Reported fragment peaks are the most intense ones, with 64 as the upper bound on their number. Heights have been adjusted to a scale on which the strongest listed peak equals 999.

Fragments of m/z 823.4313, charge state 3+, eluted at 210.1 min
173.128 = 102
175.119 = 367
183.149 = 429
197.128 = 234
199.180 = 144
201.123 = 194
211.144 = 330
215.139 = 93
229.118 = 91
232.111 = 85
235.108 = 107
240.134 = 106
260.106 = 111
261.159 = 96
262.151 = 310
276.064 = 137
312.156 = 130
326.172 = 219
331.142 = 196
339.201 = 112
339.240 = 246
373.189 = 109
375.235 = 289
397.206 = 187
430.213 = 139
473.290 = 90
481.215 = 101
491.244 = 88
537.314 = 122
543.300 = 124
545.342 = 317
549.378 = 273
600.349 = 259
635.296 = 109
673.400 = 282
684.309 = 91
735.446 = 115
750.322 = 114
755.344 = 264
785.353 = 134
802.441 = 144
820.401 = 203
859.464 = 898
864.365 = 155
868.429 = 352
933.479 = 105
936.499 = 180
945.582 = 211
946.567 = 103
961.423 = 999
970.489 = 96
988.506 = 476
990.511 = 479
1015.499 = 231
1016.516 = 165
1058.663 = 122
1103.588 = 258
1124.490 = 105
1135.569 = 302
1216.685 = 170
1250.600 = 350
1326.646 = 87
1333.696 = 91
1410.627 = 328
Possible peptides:
* PLKPIPVEALC[Carbamidomethyl]DFEGEQGLISR - secure
Molecular formula: C110H178N28O34S; Theoretical neutral mass: 2467.2781 Da; Error: -2.4 ppm; Share of listed intensity explained: 51%; Bonds covered: 15 of 21; Precursor neutral mass: 2467.272 Da; Residues whose order the peaks leave open: P1-L2, P4-I5, P6-A9, G18-L19
Matched peaks:
173.128 = 102 [internal IS-CO]
175.119 = 367 [y1]
183.149 = 429 [a2]
197.128 = 234 [internal PV]
199.180 = 144 [?]
201.123 = 194 [internal IS]
211.144 = 330 [b2]
215.139 = 93 [?]
229.118 = 91 [internal VE]
232.111 = 85 [?]
235.108 = 107 [?]
240.134 = 106 [?]
260.106 = 111 [?]
261.159 = 96 [?]
262.151 = 310 [y2]
276.064 = 137 [internal C[Carbamidomethyl]D]
312.156 = 130 [?]
326.172 = 219 [internal PVE]
331.142 = 196 [?]
339.201 = 112 [?]
339.240 = 246 [b3]
373.189 = 109 [?]
375.235 = 289 [y3]
397.206 = 187 [internal PVEA]
430.213 = 139 [?]
473.290 = 90 [b9^2]
481.215 = 101 [?]
491.244 = 88 [?]
537.314 = 122 [?]
543.300 = 124 [?]
545.342 = 317 [y5]
549.378 = 273 [b5]
600.349 = 259 [?]
635.296 = 109 [?]
673.400 = 282 [y6]
684.309 = 91 [?]
735.446 = 115 [?]
750.322 = 114 [?]
755.344 = 264 [?]
785.353 = 134 [?]
802.441 = 144 [y7]
820.401 = 203 [?]
859.464 = 898 [y8]
864.365 = 155 [?]
868.429 = 352 [?]
933.479 = 105 [?]
936.499 = 180 [?]
945.582 = 211 [b9]
946.567 = 103 [?]
961.423 = 999 [?]
970.489 = 96 [y9-H2O]
988.506 = 476 [y9]
990.511 = 479 [?]
1015.499 = 231 [?]
1016.516 = 165 [?]
1058.663 = 122 [b10]
1103.588 = 258 [?]
1124.490 = 105 [?]
1135.569 = 302 [y10]
1216.685 = 170 [?]
1250.600 = 350 [y11]
1326.646 = 87 [?]
1333.696 = 91 [?]
1410.627 = 328 [y12]

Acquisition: Species: Homo sapiens. Sample details: material: cell line; strain: OVKATE. The fragments were produced by HCD.